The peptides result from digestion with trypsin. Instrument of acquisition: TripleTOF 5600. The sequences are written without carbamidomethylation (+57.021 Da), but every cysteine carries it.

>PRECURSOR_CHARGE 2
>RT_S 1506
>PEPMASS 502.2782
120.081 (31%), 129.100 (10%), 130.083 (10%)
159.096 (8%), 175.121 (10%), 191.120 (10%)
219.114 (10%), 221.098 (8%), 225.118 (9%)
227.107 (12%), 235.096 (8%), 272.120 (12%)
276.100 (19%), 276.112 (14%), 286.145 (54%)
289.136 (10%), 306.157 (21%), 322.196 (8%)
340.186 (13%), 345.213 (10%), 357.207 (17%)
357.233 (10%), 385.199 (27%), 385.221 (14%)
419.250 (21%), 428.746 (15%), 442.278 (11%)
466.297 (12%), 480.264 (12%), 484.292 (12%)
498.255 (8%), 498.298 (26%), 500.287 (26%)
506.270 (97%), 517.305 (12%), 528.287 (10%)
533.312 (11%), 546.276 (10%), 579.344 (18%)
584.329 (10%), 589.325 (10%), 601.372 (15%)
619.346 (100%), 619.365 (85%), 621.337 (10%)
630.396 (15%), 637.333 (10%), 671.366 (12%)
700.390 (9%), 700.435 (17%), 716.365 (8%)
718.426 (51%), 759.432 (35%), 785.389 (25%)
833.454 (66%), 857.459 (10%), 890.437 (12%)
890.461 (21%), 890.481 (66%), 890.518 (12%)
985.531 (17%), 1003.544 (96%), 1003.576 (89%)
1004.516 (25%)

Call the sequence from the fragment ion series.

The precursor sits at m/z 502.2782 with charge 2+, so the neutral mass is 1002.542 Da.

The y series is read from the C-terminus and starts from water plus a proton (19.018):
y1 175.121: +156.103 = R
y2 306.157: +131.036 = M
y3 419.250: +113.093 = L/I
y4 506.270: +87.020 = S
y5 619.365: +113.095 = L/I
y6 718.426: +99.061 = V
y7 833.454: +115.028 = D
y8 890.481: +57.027 = G
Last y ion to MH+: 113.07 = L/I

b ladder as read from the N-terminus, with a proton (1.007) as the base:
b(n) 286.145: +285.138 = a gap consistent with E + R, or V + W
b(n) 498.298: +212.153 = a gap consistent with L/I + V

With a calculated mass of 1002.553 Da, LGDVISIMR is the matched peptide. Caveat: nothing in these steps tells L from I.

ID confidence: 90%
Peak annotations: 175.121: y1, 306.157: y2, 419.250: y3, 506.270: y4, 619.365: y5, 718.426: y6, 833.454: y7, 890.481: y8, 286.145: b3, 498.298: b5, 289.136: y2-NH3, 700.435: y6-H2O